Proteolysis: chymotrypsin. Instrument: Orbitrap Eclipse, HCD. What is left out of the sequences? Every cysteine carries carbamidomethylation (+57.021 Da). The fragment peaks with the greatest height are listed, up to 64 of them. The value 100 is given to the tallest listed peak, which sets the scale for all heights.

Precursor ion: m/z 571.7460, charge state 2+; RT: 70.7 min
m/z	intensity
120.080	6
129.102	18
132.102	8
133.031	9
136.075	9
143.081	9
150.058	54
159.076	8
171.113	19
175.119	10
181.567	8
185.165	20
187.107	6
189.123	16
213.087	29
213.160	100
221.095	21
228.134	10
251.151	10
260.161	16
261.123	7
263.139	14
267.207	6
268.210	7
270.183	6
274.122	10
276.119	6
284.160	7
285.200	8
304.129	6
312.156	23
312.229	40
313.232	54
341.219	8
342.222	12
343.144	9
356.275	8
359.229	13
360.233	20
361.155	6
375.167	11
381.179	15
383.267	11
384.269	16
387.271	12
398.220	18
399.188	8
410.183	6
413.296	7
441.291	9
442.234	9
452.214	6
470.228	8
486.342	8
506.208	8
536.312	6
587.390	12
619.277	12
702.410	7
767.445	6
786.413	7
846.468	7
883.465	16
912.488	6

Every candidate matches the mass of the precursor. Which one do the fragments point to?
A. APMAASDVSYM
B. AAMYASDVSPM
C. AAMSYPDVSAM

C
In terms of matched b and y ions, the counts are 1 for A, 3 for B and 6 for C.

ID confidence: 0.99
Assignments:
* 150.058 = y1
* 221.095 = y2
* 619.277 = y6
* 274.122 = b3
* 343.144 = b4-H2O
* 143.081 = b2
* 136.075 = Imm-Y
* 506.208 = b5-H2O
* 361.155 = b4